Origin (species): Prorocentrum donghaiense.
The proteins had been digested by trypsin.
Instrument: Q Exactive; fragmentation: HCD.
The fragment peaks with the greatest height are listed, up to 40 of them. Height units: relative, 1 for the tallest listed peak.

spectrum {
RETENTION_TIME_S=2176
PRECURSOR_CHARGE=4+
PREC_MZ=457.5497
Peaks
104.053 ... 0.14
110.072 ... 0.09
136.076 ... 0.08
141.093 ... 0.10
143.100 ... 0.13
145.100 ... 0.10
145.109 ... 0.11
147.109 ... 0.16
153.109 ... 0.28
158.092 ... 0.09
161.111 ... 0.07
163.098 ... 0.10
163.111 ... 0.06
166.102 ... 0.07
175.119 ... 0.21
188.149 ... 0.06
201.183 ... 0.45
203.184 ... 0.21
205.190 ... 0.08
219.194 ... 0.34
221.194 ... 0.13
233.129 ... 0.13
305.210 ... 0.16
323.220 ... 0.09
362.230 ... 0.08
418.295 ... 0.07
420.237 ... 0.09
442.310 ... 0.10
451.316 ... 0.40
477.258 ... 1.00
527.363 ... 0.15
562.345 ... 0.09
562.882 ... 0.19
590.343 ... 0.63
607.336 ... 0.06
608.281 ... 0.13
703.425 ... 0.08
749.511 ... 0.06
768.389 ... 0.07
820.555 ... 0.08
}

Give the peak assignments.
y1 +K(+304.21) (451.316), y2^2+ +K(+304.21) (442.310), y4^2+ +GL (527.363), y5^2+ +A (562.882), b1 +(+304.21)-G (362.230), b2 +D (477.258), b3 +L (590.343), b4 +I (703.425), a3 (562.345), whole tag (305.210)

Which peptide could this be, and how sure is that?
  (+304.21)-GDLIAGLK(+304.21)K(+304.21) (high, 99%)

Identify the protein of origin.
CCHC-type domain-containing protein (PCOR1329_LOCUS38709, A0ABN9TGF5, Prorocentrum cordatum), residues 1369 to 1377 (other genes whose proteins hold it: 4).

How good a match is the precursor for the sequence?
The theoretical value, m/z 457.5512, yields a relative error of -3.3 ppm.